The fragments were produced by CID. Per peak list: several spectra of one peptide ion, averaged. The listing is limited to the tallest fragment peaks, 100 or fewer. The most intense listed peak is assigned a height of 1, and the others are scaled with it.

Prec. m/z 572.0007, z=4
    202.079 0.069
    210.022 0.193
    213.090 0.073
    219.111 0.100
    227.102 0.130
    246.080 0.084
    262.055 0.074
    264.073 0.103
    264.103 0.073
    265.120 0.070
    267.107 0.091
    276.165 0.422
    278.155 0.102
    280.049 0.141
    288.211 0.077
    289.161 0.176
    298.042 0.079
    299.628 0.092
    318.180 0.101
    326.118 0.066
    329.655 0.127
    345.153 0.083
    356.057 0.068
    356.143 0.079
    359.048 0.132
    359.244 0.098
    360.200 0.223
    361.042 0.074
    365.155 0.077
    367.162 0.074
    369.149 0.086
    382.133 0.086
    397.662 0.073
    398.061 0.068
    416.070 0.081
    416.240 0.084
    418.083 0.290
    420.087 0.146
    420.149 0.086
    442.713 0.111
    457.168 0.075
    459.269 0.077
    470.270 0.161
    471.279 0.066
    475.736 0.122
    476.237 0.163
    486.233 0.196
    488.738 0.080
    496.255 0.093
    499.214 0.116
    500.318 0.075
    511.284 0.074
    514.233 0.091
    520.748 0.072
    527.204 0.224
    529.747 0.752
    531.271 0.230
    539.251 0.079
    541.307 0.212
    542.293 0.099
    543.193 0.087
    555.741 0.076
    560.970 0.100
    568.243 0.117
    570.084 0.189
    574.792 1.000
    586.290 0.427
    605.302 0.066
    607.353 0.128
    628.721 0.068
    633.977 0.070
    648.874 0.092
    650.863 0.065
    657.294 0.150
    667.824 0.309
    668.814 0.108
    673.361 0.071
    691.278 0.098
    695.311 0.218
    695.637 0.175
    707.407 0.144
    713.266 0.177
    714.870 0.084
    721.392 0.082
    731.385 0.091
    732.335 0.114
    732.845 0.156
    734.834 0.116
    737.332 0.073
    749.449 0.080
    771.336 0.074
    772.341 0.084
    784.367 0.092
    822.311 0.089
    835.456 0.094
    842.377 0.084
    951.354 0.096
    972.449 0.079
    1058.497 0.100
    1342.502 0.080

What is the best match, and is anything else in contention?
SNDDKMMEYLSSLNHEDTR (confidence 99%)

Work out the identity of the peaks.
b2	202.079
y2	276.165
int. HED	382.133
y7 2+	442.713
y8 2+	486.233
y9-H2O 2+	520.748
y9 2+	529.747
b5-NH3	543.193
y10 2+	586.290
y5	657.294
y11 2+	667.824
b6	691.278
y17 3+	695.311
y17 3+ 13C	695.637
y12 2+	732.335
y12 2+ 13C	732.845
y6	771.336
b7	822.311
b8	951.354
y9	1058.497

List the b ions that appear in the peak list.
b2, b6, b7 and b8.